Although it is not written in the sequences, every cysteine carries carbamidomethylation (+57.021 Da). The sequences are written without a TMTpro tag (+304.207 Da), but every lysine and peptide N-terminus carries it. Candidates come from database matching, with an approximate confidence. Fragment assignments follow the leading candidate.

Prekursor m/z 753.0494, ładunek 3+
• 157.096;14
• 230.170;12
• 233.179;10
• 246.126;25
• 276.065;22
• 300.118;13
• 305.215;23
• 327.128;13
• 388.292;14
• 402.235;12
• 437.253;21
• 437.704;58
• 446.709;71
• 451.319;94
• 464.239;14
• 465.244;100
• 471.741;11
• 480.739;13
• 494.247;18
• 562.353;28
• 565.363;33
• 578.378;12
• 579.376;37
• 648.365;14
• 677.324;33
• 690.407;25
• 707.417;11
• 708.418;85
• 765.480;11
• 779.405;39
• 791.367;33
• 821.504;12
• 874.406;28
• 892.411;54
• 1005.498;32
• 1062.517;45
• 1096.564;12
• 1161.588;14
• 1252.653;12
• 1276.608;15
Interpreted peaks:
  451.319 y1
  579.376 y2
  708.418 y3
  821.504 y4
  1096.564 y6
  1252.653 y8
  465.244 b1
  677.324 b3
  791.367 b4
  892.411 b5
  1005.498 b6
  1062.517 b7
  1161.588 b8
  1276.608 b9
  562.353 y2-NH3
  690.407 y3-H2O
  874.406 b5-H2O
  437.253 a1
  157.096 internal GV
  276.065 internal DC
  327.128 internal PDN
  305.215 cleaved tag
Putative peptide: CPDNTLGVDCIEQK (almost certain, 99%)
Mods: only the fixed ones
Formula: C82[13C]14H159N21[15N]4O32S2
Precursor error: -4.9 ppm
Backbone bonds with an ion: 12 of 13
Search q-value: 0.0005
From protein: Nidogen-1 (NID1, P14543)
Location: 1234-1247
Residues whose order the peaks leave open: P2-D3

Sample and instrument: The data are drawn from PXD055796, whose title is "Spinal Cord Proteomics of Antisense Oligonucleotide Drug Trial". Species of origin: Homo sapiens. Sample conditions: run type: fraction series; material: spinal cord tissue; extract: high-pH reversed-phase peptide fraction; fraction: 60. The digest was prepared with trypsin. Instrument: Orbitrap Astral, HCD.